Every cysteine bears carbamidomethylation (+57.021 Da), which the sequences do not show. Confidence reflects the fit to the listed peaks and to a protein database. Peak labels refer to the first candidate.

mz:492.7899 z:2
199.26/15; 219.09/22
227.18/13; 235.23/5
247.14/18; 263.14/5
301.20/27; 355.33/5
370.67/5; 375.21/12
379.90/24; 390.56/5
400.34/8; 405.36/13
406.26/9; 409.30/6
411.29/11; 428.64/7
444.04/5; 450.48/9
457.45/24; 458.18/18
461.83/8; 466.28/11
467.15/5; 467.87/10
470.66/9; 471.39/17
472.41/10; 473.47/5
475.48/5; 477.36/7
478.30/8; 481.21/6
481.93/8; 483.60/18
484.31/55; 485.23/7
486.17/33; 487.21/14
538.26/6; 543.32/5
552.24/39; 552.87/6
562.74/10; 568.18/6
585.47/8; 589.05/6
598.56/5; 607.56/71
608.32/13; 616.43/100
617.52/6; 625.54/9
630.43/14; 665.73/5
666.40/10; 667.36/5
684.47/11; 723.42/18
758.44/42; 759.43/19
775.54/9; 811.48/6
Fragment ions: 301.20 (y(3)), 400.34 (y(4)), 630.43 (y(6)), 758.44 (y(7)), 379.90 (y(7)^2), 227.18 (b(2)), 355.33 (b(3)), 585.47 (b(5)), 684.47 (b(6)), 466.28 (b(4)-H2O), 666.40 (b(6)-H2O), 199.26 (a(2)), 467.15 (b(4)-H2O M+1), 759.43 (y(7) M+1)
Peptide call: IIQETVPGK (very high, 99%)
Mods: none; Formula: C44H77N11O14; Calculated monoisotopic mass: 983.5651 Da; Error: +0.1 ppm; Matched intensity: 23%; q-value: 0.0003; Protein: BMC domain-containing protein (B2M23_09580, A0A0U3E633); Protein positions: 16-24; Residues whose order the peaks leave open: E4-T5, P7-K9

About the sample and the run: Source species: Eubacterium limosum. The study asks which enzymes let the human gut acetogen Eubacterium limosum demethylate proline betaine to N-methyl proline. Cells grown on defined medium with proline betaine were profiled by proteomics, and the proteomes were compared with lactate-grown cells to find the proline betaine:tetrahydrofolate methyltransferase system. Conditions of this sample: strain: ATCC 8486; material: cells; medium: defined medium with 50 mM proline betaine; treatment: growth substrate proline betaine. Digestion enzyme: trypsin. MS instrument: Orbitrap Fusion. Fragment m/z values are accurate only to about 0.5.